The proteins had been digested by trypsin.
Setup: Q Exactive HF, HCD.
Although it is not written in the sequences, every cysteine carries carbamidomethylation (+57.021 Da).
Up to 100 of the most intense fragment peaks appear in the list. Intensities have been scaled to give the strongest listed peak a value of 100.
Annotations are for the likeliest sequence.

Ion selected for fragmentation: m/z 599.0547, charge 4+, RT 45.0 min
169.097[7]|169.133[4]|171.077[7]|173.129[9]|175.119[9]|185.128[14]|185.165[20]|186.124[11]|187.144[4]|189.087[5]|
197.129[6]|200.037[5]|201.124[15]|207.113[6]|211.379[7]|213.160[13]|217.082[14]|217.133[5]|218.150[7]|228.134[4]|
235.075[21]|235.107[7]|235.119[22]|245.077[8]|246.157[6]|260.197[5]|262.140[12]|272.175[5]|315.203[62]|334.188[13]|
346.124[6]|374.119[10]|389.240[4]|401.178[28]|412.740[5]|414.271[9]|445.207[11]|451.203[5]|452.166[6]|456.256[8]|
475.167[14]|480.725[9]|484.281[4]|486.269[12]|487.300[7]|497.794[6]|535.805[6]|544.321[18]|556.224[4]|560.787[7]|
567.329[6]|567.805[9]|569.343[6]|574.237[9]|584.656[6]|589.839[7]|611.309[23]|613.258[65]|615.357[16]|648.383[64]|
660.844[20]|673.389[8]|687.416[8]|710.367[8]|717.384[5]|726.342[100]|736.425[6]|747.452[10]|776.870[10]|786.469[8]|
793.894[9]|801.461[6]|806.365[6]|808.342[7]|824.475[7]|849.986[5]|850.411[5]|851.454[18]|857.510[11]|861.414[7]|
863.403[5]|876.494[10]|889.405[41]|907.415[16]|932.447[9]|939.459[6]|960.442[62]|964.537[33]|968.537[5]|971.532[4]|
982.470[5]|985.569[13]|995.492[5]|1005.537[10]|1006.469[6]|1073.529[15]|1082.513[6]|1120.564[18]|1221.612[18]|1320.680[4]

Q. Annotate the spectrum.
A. y(2) +AK at 218.150, y(3) +P at 315.203, y(4) +V at 414.271, y(6) +PH at 648.383, y(7) +V at 747.452, y(8) +E at 876.494, y(9) +E at 1005.537, y(10) +D at 1120.564, y(10)^2 at 560.787, y(11) +T at 1221.612, y(11)^2 at 611.309, y(12) +V at 1320.680, y(12)^2 at 660.844, y(13)^2 +I at 717.384, b(3) +RED at 401.178, b(5) +PD at 613.258, b(6) +L at 726.342, b(7) +Y at 889.405, b(7)^2 at 445.207, b(8) +A at 960.442, b(8)^2 at 480.725, b(9) +I at 1073.529, y(2)-NH3 at 201.124, a(7) at 861.414, a(8) at 932.447, PA internal at 169.097, VP-CO internal at 169.133, AI internal at 185.128, IV-CO internal at 185.165, TD-CO internal at 189.087, VP internal at 197.129, YA-CO internal at 207.113, IV internal at 213.160, TD internal at 217.082, YA internal at 235.107, PH internal at 235.119, ED internal at 245.077, VPH internal at 334.188, TDE internal at 346.124, DEE internal at 374.119, TDEE internal at 475.167

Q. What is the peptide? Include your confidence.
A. REDPDLYAIVTDEEVPHVPAK
Confidence: secure, 99%
Runners-up: none in contention
Probably co-isolated: NVQALVENLAK, charge 2, m/z 599.84; its peaks: y(6) at 673.389, y(7) at 786.469, y(8) at 857.510, y(9) at 985.569